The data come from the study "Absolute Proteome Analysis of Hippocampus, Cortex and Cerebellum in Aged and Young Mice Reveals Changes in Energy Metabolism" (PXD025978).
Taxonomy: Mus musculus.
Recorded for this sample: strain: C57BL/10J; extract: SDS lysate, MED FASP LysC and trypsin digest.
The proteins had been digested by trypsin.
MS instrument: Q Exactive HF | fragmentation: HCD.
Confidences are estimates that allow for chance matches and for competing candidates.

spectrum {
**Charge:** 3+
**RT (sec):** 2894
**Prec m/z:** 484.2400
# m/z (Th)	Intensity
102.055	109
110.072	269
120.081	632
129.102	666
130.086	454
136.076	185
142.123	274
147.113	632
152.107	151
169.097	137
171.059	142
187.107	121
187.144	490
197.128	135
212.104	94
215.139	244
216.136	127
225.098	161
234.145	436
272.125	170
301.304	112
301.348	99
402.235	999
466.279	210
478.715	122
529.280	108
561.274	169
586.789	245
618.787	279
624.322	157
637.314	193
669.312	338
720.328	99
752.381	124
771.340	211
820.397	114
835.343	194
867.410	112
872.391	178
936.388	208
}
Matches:
* LTDCVVM[+15.9949]RDPASK (prob. 0.99)
PTMs: oxidation on M7 | Formula: C59H103N17O21S2 | Monoisotopic mass: 1449.6956 Da | Bond coverage: 7 of 12 | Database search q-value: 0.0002 | Species: Mus musculus | Neutral mass: 1449.698 Da
Marked peaks: y4 at 402.235 | y1-H2O at 129.102 | y1 at 147.113 | a2 at 187.144 | y1-NH3 at 130.086 | y2 at 234.145 | y12++ at 669.312 | y11++ at 618.787 | y11-CH4SO++ at 586.789 | b2 at 215.139 | y12-CH4SO++ at 637.314 | y10++ at 561.274 | internal-PA at 169.097 | b2-H2O at 197.128 | y2-H2O at 216.136 | y7 at 820.397 | y10-CH4SO++ at 529.280